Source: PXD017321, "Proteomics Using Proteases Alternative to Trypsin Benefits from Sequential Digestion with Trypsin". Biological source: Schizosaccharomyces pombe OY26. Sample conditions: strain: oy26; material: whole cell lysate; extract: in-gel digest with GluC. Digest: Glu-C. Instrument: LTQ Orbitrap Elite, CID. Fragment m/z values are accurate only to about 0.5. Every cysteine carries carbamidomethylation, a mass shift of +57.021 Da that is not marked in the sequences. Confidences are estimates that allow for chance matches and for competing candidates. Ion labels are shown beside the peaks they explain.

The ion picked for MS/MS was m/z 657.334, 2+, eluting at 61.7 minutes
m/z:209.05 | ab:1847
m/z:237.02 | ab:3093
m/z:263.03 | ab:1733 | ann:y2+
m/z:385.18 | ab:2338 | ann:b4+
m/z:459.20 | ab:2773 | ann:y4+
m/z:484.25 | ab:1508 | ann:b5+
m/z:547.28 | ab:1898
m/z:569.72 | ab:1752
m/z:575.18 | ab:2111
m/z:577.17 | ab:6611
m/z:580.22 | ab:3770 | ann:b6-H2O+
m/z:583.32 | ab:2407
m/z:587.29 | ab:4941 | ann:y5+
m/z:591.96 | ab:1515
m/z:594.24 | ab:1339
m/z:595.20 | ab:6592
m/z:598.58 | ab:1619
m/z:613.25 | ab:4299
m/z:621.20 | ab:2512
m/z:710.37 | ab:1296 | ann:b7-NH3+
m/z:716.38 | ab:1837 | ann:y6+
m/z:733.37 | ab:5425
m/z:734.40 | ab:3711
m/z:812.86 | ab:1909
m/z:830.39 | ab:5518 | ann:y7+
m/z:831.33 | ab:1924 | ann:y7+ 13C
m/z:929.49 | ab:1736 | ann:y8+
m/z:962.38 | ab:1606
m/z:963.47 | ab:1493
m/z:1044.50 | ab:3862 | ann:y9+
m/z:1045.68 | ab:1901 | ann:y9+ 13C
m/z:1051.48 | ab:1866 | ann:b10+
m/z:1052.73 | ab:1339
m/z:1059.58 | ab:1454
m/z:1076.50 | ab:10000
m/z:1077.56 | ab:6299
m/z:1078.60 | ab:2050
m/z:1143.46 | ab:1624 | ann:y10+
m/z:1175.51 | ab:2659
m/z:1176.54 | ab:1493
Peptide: VAVDVNEKPVDE, probability 99%
PTMs: none
Calculated mass: 1312.6511 Da
Explained intensity: 33%
Source protein: Chromatin modification-related protein vid21 (vid21, O59773)